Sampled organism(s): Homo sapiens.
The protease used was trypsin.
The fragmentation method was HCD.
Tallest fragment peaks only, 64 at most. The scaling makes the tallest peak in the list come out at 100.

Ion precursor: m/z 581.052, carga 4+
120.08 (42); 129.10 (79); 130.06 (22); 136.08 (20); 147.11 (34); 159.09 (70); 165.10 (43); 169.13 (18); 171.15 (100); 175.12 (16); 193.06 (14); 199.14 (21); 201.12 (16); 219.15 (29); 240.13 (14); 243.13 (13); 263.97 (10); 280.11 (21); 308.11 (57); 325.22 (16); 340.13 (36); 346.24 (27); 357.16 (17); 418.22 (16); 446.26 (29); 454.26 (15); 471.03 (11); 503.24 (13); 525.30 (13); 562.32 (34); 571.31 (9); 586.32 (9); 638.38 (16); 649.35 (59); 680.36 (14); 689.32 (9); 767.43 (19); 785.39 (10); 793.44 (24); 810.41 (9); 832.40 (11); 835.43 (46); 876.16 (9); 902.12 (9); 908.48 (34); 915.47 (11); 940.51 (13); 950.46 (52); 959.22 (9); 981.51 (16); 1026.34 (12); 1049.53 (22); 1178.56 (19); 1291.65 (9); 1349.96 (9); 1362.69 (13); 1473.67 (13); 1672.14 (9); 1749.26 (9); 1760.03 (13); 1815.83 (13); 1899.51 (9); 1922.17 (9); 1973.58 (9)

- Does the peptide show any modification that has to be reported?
  Yes, modified as follows: carbamidomethylation on C4.

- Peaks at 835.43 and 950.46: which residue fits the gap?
  A gap of 115.03 fits aspartate (D), residue mass 115.03.

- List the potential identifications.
  VVFC(cam)PVKEALEVDWSSEKAK - high

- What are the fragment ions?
  120.08 -> imm F, 129.10 -> y1-H2O, 147.11 -> y1, 159.09 -> imm W, 171.15 -> a2, 199.14 -> b2, 201.12 -> y2-NH3, 243.13 -> LE internal, 280.11 -> FC(cam)-CO internal, 308.11 -> FC(cam) internal, 325.22 -> PVK internal, 346.24 -> y3, 357.16 -> C(cam)PV internal, 418.22 -> y7 2+, 454.26 -> PVKE internal, 525.30 -> PVKEA internal, 562.32 -> y5, 638.38 -> PVKEAL internal, 649.35 -> y6, 810.41 -> y14 2+, 835.43 -> y7, 908.48 -> y16 2+, 950.46 -> y8, 1049.53 -> y9, 1291.65 -> y11, 1362.69 -> y12

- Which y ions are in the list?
  y1, y3, y5, y6, y7, y8, y9, y11, y12, y14 and y16.

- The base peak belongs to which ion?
  The ion a2 gives the peak at m/z 171.15; it corresponds to the first 2 residues (VV), charge 1+, minus CO.

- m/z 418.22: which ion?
  m/z 418.22 represents y7 2+, namely the last 7 residues (WSSEKAK), charge 2+.